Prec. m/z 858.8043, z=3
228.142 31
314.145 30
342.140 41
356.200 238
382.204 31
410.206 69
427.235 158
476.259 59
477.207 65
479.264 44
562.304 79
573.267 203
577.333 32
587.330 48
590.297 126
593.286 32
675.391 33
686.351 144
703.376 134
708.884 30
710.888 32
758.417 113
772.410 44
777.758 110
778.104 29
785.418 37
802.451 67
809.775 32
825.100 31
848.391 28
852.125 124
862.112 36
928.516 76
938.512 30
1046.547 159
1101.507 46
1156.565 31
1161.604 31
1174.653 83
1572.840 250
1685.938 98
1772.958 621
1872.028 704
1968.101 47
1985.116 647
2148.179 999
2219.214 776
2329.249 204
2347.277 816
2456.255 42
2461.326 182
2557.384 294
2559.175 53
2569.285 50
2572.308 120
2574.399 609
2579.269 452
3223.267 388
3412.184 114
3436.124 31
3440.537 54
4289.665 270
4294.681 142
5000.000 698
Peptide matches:
  LNQAYIVSIGINQKPEMLVGATSK	probable, 90%
Mods: none
Formula: C114H192N30O35S
Precursor error: +0.9 ppm
Matched intensity: 63%
Order not fixed by the main ion series: I11-K24
Explained peaks: 2148.179: y20; 2347.277: y22; 2219.214: y21; 1872.028: y18; 1985.116: y19; 1772.958: y17; 2574.399: parent; 1572.840: y15; 2329.249: y22-H2O; 573.267: b5-NH3; 2461.326: y23; 427.235: b4; 686.351: b6-NH3; 703.376: b6; 590.297: b5; 758.417: y14 2+; 1685.938: y16; 562.304: a5; 410.206: b4-NH3; 802.451: b7; 477.207: int NQAY; 1968.101: y19-NH3; 785.418: b7-NH3; 314.145: int NQA

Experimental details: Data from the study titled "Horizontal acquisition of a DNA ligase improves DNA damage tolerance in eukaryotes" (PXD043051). The sample material stems from Adineta vaga. The sample: material: whole animal soluble protein extract. The peptides come from proteins digested with trypsin. Instrument | timsTOF Pro.